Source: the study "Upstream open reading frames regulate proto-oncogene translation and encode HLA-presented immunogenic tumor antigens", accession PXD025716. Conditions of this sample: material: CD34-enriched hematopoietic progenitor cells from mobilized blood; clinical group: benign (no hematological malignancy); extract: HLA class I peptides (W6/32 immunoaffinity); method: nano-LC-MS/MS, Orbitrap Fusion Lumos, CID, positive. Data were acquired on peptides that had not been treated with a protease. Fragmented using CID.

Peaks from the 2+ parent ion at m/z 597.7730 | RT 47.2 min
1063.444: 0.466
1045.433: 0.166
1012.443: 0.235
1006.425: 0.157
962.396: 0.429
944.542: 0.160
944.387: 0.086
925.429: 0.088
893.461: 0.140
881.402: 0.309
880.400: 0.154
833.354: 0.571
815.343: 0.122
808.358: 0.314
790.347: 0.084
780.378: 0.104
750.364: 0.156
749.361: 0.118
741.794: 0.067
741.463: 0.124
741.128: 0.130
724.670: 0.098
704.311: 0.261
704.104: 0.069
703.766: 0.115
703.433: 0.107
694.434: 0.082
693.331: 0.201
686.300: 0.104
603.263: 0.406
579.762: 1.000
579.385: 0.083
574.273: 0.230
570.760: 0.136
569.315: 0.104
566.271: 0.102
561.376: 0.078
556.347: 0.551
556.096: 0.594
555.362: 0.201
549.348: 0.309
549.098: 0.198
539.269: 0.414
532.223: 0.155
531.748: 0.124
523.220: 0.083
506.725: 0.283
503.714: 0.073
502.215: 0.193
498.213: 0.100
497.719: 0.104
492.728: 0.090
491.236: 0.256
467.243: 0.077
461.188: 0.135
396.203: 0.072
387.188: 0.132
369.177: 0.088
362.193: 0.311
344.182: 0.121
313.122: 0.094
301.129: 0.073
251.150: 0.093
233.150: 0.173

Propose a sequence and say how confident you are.
GLSEDTTEETL
Estimated confidence: secure
Also possible: none close

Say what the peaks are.
b8+ 833.35, b10+ 1063.44, b9+ 962.40, b6+ 603.26, y7+ 808.36, y3+ 362.19, b7+ 704.31, y4+ 491.24, y5-H2O+ 574.27, y6+ 693.33, b5+ 502.22, y2+ 233.15, b10-H2O+ 1045.43, y9-H2O+ 1006.43, int TTEE 461.19, b4+ 387.19, b8-H2O+ 815.34, y3-H2O+ 344.18, b7-H2O+ 686.30, b4-H2O+ 369.18, b9-H2O+ 944.39, y7-H2O+ 790.35

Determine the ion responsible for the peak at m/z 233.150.
Peak at m/z 233.150, assigned y2+: the last 2 residues (TL), charge 1+.

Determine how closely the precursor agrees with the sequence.
The calculated value is m/z 597.7722, and the resulting error is +1.3 ppm.

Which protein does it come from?
Nucleolin (NCL, P19338), residues 578 to 588.

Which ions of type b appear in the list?
b4, b5, b6, b7, b8, b9 and b10.